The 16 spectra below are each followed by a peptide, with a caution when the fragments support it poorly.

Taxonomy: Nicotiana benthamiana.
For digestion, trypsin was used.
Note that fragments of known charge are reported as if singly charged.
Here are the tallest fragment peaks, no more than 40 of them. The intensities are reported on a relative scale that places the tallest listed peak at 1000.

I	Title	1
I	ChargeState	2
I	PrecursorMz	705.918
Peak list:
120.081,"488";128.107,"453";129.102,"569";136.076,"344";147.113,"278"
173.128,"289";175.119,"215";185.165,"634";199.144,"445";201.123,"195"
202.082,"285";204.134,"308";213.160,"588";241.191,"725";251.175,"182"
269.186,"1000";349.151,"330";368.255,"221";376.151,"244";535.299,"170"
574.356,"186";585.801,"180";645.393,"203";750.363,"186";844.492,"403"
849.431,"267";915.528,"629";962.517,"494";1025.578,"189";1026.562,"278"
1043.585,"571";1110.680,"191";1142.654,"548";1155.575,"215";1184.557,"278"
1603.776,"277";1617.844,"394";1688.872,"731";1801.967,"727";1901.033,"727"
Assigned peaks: 147.113 y1, 204.134 y2, 574.356 y6, 645.393 y7, 844.492 y9, 915.528 y10, 1043.585 y11, 1142.654 y12, 269.186 b2, 368.255 b3, 129.102 y1-18, 1025.578 y11-18, 1026.562 y11-17, 251.175 b2-18, 128.107 a1, 241.191 a2
ID: [Acetyl]-LLVQAAQAGSLIGK, leaning, 75%; or something else, doubtful, 25%

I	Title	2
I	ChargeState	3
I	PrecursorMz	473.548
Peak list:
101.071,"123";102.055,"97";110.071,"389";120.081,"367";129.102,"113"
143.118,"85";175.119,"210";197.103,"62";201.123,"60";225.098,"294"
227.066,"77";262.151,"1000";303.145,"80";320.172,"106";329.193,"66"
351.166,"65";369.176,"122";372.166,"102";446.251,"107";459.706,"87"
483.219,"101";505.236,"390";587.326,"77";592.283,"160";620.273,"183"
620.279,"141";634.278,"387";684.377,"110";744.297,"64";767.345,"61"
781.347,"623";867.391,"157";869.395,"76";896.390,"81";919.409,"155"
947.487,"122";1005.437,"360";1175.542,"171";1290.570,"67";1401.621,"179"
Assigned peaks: 175.119 y1, 262.151 y2, 505.236 y5, 634.278 y6, 781.347 y7, 459.706 y8^2, 1005.437 y9, 1175.542 y11, 1290.570 y12, 227.066 b2-17, 483.219 b5-18, 620.279 b6-18, 767.345 b7-18, 896.390 b8-18, 101.071 a1, 197.103 internal SH-28, 201.123 internal IS, 225.098 internal SH, 372.166 internal SHF, 102.055 E immonium, 110.071 H immonium, 120.081 F immonium
ID: QN[Deamidated]GISHFEAGDSR, fairly confident, 90%; or Q[Deamidated]NGISHFEAGDSR, doubtful, 5%

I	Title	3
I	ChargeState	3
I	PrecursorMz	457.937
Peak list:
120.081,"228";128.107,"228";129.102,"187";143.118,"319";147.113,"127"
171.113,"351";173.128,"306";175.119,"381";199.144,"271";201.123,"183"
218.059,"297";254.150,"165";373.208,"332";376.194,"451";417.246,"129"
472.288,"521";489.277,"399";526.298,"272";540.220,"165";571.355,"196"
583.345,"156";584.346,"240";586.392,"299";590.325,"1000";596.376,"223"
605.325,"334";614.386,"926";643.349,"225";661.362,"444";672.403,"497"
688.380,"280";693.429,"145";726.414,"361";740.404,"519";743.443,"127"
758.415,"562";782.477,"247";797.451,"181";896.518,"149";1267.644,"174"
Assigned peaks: none
ID: none found

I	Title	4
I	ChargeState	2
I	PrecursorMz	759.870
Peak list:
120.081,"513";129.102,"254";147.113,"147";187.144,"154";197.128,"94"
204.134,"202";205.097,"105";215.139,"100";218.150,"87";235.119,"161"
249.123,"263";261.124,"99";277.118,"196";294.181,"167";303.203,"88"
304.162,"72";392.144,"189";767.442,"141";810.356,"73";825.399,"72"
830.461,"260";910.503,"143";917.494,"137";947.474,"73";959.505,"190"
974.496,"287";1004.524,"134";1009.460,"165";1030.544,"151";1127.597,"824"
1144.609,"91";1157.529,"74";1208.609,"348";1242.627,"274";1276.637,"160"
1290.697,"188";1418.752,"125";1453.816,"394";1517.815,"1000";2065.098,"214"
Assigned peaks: none
ID: no confident match

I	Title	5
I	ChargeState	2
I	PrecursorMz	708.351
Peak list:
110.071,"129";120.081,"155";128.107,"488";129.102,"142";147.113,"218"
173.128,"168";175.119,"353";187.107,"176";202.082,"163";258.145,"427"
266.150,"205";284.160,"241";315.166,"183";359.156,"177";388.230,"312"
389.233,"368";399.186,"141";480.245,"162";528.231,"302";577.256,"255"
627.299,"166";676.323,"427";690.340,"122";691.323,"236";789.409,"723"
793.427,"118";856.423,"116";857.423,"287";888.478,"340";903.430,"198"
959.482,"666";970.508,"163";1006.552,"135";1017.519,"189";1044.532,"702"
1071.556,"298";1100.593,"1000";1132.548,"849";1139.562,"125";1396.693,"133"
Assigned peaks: 175.119 y1, 577.256 y5, 676.323 y6, 789.409 y7, 888.478 y8, 1017.519 y9, 1132.548 y10, 284.160 b2, 399.186 b3, 528.231 b4, 627.299 b5, 266.150 b2-18, 128.107 a1
ID: [Acetyl]-LQDEVIVSDAER, fairly confident, 85%; or something else, doubtful, 15%

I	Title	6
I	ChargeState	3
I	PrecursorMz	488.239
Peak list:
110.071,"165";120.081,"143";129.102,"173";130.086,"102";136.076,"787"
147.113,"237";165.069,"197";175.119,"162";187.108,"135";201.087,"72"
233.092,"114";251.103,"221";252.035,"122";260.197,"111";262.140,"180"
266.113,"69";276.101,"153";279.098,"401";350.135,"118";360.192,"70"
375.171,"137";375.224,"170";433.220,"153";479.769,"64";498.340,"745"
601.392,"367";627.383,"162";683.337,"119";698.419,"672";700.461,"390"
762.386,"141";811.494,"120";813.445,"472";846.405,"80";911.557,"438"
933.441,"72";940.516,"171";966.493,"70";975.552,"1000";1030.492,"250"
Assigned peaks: 147.113 y1, 260.197 y2, 683.337 y5, 846.405 y6, 933.441 y7, 1030.492 y8, 433.220 b4, 129.102 y1-18, 130.086 y1-17, 966.493 y8-64, 110.071 H immonium, 120.081 F immonium, 136.076 Y immonium
ID: PPTHPSYFEM[Oxidation]IK, fairly confident, 95%

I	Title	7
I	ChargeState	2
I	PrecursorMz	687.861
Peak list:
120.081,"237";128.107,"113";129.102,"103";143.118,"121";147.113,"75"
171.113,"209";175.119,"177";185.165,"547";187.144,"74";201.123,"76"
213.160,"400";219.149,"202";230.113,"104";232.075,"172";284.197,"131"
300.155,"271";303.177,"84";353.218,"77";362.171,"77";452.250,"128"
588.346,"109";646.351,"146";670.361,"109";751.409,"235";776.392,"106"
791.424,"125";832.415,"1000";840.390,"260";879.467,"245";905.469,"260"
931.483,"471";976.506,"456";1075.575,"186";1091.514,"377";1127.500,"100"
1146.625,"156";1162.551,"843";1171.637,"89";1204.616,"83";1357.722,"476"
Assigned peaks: 175.119 y1, 303.177 y2, 646.351 y5, 832.415 y7, 931.483 y8, 1091.514 y9, 1162.551 y10, 213.160 b2, 284.197 b3, 185.165 a2, 232.075 internal AC[Carbamidomethyl]
ID: VIAC[Carbamidomethyl]VGETLEQR, fairly confident, 90%

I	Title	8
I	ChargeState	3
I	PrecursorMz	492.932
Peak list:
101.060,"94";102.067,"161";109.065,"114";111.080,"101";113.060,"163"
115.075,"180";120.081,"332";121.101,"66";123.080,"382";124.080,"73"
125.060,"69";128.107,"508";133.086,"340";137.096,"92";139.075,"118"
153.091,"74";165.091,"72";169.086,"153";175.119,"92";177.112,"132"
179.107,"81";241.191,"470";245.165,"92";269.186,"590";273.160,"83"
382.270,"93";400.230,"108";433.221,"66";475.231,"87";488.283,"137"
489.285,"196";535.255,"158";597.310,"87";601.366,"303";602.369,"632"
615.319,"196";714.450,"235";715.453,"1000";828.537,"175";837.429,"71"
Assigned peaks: 175.119 y1, 400.230 y4, 615.319 y7, 273.160 b2, 535.255 b4, 597.310 y7-18, 245.165 a2, 120.081 F immonium
ID: [Delta:H(2)C(2)]-VFFDLTIGGTPAGR, tentative, 40%; or something else, tentative, 60%

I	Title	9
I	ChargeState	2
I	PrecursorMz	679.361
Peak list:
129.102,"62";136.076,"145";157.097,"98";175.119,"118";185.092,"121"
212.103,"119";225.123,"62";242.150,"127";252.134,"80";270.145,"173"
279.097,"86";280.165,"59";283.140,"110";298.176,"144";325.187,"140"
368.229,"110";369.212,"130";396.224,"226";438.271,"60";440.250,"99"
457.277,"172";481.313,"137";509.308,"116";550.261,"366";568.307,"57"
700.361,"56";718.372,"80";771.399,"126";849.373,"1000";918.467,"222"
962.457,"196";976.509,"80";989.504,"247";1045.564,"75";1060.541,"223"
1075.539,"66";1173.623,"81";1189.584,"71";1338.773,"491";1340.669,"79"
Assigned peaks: 457.277 y4, 700.361 y6, 771.399 y7, 918.467 y8, 989.504 y9, 1060.541 y10, 1173.623 y11, 185.092 b2, 298.176 b3, 369.212 b4, 440.250 b5, 129.102 y1-18, 568.307 y5-17, 280.165 b3-18, 157.097 a2
ID: SPLAAFAN[Deamidated]QPNVK, leaning, 75%; or SPLAAFANQ[Deamidated]PNVK, doubtful, 25%

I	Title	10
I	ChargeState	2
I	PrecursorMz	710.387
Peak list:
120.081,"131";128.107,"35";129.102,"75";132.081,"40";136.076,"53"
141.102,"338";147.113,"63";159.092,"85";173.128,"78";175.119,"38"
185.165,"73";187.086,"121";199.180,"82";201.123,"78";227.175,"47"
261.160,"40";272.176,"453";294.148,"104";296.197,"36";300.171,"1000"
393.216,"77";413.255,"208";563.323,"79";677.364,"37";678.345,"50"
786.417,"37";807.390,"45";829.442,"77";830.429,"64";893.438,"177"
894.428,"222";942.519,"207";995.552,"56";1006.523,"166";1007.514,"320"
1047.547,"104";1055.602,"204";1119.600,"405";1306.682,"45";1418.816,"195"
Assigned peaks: 147.113 y1, 294.148 y2, 393.216 y3, 563.323 y5, 677.364 y6, 893.438 y8, 1006.523 y9, 1119.600 y10, 300.171 b2, 413.255 b3, 129.102 y1-18, 829.442 y8-64, 942.519 y9-64, 1055.602 y10-64, 272.176 a2, 173.128 internal LS-28, 199.180 internal IL-28, 201.123 internal LS, 227.175 internal IL, 159.092 W immonium
ID: LWILSENGLVM[Oxidation]K with an M+1 precursor, leaning, 70%; or LWILSEN[Deamidated]GLVM[Oxidation]K, doubtful, 20%

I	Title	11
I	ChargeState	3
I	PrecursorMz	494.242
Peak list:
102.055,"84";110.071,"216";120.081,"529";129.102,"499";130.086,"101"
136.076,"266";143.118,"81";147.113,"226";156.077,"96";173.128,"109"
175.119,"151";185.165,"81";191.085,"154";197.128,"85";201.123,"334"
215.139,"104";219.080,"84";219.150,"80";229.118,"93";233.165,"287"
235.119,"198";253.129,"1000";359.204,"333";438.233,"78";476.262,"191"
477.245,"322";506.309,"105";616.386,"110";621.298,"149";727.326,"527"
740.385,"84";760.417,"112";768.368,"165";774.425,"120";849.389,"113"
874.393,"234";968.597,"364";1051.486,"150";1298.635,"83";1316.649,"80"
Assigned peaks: 147.113 y1, 1051.486 y8, 229.118 b2, 129.102 y1-18, 130.086 y1-17, 768.368 y6-18, 1316.649 y11-64, 477.245 b8-17^2, 201.123 a2, 102.055 E immonium, 110.071 H immonium, 136.076 Y immonium
ID: VESIHQYIESM[Oxidation]K with an M+1 precursor, tentative, 40%; or something else, tentative, 60%

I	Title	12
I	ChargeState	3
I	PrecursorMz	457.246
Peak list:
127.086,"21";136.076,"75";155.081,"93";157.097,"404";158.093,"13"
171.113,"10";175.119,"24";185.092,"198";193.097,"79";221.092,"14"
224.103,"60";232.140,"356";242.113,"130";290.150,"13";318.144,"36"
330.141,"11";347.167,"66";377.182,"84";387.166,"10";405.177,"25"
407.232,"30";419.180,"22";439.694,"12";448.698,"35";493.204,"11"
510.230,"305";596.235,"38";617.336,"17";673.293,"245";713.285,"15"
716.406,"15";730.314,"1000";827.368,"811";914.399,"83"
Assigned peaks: 175.119 y1, 510.230 y4, 673.293 y5, 158.093 y1-17, 493.204 y4-17, 136.076 Y immonium
ID: RKEVALYGN[Deamidated]YR, doubtful, 30%; or something else, leaning, 70%

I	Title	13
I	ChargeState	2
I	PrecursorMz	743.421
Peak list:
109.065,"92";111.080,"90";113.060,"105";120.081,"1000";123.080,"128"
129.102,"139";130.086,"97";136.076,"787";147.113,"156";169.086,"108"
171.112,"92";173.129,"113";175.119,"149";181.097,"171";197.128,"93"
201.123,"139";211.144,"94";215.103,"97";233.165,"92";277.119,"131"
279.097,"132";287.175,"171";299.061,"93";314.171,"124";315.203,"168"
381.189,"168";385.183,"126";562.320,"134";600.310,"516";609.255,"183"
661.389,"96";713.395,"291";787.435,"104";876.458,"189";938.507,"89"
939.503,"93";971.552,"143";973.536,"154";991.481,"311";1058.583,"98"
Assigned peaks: 175.119 y1, 787.435 y7, 971.552 y9, 1058.583 y10, 215.103 b2, 314.171 b3
ID: VDVLSALAEVALER with an M+1 precursor, fairly confident, 90%

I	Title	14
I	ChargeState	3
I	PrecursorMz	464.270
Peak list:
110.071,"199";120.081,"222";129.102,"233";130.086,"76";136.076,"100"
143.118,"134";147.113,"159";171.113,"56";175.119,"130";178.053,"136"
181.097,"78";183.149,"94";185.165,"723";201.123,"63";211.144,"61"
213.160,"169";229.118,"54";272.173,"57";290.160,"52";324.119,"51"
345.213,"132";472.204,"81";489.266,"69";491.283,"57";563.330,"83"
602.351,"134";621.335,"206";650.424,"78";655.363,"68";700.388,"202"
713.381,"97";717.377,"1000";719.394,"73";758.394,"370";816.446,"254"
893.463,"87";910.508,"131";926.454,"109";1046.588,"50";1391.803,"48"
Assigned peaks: 147.113 y1, 345.213 y3, 713.381 y7, 211.144 b2, 1046.588 b10, 129.102 y1-18, 130.086 y1-17, 183.149 a2
ID: [Delta:H(2)C(2)]-LAEKPIGPVDPTK, doubtful, 35%; or something else, leaning, 65%

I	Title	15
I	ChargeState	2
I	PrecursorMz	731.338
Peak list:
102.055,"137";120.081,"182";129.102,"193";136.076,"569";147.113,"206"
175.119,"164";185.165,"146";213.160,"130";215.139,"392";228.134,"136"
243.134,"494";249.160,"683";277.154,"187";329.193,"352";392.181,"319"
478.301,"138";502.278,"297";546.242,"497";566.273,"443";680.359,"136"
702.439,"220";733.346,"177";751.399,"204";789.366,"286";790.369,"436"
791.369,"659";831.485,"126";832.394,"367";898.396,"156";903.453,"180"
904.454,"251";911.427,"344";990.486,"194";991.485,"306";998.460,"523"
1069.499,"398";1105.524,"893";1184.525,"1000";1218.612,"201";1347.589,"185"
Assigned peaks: 147.113 y1, 478.301 y4, 680.359 y6, 751.399 y7, 911.427 y8, 998.460 y9, 1069.499 y10, 1184.525 y11, 1347.589 y12, 277.154 b2, 392.181 b3, 129.102 y1-18, 249.160 a2, 120.081 F immonium, 136.076 Y immonium
ID: IYDASC[Carbamidomethyl]ASDFALK with an M+1 precursor, confident, 99%

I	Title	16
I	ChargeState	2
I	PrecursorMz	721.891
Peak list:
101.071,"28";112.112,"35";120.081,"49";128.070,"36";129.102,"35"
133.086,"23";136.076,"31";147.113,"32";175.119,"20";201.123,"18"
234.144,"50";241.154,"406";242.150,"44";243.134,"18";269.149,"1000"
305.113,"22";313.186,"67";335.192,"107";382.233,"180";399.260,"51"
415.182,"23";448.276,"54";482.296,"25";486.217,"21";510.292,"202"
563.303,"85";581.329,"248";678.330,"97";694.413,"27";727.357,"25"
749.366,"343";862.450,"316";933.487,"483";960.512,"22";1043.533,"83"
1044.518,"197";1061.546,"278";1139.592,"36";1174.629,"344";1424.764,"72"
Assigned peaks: 147.113 y1, 234.144 y2, 335.192 y3, 448.276 y4, 563.303 y5, 678.330 y6, 749.366 y7, 862.450 y8, 933.487 y9, 1061.546 y10, 1174.629 y11, 269.149 b2, 382.233 b3, 510.292 b4, 581.329 b5, 694.413 b6, 129.102 y1-18, 1043.533 y10-18, 1044.518 y10-17, 112.112 a1, 241.154 a2, 482.296 a4, 242.150 internal IQ, 243.134 internal EI, 313.186 internal IQA, 415.182 internal IADD, 101.071 Q immonium
ID: [Delta:H(2)C(2)]-LEIQAIADDITSK, fairly confident, 90%